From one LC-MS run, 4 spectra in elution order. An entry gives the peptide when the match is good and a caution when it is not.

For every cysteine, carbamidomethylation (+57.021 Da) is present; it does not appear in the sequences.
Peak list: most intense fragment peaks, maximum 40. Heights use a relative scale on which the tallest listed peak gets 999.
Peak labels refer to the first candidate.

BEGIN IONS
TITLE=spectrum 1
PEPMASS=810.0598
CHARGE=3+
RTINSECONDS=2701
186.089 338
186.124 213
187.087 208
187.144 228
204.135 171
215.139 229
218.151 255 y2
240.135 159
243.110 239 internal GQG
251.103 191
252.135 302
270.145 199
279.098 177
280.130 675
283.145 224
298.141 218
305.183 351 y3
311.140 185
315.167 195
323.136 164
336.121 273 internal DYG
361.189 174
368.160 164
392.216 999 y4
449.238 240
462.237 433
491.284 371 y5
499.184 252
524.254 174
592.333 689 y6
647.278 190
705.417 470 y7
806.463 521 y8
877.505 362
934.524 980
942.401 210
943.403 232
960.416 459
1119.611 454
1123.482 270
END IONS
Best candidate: VDYGTNYDYWGQGTTLTVSSAK via the M+2 peak
Estimated confidence: favoured
Competing matches: VDYGTN(+0.98)YDYWGQGTTLTVSSAK via the M+1 peak (outside chance)

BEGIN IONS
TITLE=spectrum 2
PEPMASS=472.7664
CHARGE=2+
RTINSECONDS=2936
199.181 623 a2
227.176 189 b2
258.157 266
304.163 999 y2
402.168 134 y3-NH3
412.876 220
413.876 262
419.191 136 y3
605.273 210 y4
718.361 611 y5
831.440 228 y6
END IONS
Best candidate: ILLWDT(+27.99)R
Estimated confidence: probable
Mass error: +5.8 ppm

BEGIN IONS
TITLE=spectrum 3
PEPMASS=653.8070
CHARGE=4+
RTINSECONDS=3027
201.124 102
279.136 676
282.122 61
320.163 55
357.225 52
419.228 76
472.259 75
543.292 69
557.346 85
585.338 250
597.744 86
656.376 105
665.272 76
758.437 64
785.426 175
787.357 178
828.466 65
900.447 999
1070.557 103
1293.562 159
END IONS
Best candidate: not identified

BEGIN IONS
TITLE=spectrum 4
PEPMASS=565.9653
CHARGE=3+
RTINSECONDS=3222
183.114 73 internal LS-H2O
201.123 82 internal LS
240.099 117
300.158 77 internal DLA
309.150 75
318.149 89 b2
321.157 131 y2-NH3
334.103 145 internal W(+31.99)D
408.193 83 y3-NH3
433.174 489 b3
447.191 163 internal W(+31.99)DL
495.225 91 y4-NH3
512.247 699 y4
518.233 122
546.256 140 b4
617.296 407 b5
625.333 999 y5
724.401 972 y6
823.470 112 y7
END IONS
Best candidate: VW(+31.99)DLAQQVVLSSYR
Estimated confidence: probable
Mass error: +6.6 ppm
Protein match: Methylosome protein WDR77 (WDR77, Q9BQA1)
Residues: 151-164
Species: Homo sapiens

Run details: Source species: Homo sapiens. Sample details: strain: HUDEP-2. Proteins were subjected to digestion with trypsin. Acquisition: HCD on Q Exactive.